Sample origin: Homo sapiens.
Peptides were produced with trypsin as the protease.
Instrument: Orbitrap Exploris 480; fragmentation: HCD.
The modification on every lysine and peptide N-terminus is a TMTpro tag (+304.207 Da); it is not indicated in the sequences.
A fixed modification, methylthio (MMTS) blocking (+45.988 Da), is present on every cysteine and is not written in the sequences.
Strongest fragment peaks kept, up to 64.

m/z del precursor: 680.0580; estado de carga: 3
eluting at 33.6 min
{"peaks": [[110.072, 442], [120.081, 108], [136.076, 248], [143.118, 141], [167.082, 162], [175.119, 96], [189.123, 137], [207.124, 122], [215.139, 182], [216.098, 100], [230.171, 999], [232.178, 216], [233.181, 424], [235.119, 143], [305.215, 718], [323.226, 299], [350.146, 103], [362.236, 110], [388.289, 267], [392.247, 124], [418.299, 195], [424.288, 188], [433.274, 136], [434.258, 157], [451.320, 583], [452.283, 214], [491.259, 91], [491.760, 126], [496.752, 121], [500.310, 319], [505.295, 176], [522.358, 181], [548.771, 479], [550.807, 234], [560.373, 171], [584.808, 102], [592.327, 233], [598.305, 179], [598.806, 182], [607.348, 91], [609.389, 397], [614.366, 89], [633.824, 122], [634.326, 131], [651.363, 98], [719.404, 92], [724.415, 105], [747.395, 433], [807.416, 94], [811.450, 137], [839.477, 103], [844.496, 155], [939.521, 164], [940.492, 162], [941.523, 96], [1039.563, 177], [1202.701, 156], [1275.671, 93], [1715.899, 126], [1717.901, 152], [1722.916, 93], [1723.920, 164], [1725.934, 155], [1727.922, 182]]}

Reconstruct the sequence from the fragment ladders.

Precursor at m/z 680.0580 and 3+, hence neutral mass 2037.152 Da.

The y-ion series, read from the C-terminus, with a start of 19.018 (water plus a proton):
y1 451.320: +432.302 = K(+304.21)
y2 522.358: +71.038 = A
y3 609.389: +87.031 = S
y4 724.415: +115.026 = D
y5 811.450: +87.035 = S
y6 940.492: +129.042 = E
y7 1039.563: +99.071 = V
How far from the last y ion to MH+? 998.60 = a stretch that the mass alone does not identify

Reading, N- to C-terminus: (998.60 Da)VESDSAK (unresolved stretches are given as masses).

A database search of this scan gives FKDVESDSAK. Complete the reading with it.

998.60 Da is [+304.2071]-FK[+304.2071]D, whose residues add up to 998.605.
The peptide's calculated mass is 2037.156 Da.

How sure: 99%
What each peak is: intact tag = 305.215, y1 = 451.320, y3 = 609.389, b3^2 = 500.310, b1 = 452.283, a1 = 424.288, y2 = 522.358, y7 = 1039.563, y6 = 940.492, y5 = 811.450, imm(F) = 120.081, y4 = 724.415, b5^2 = 614.366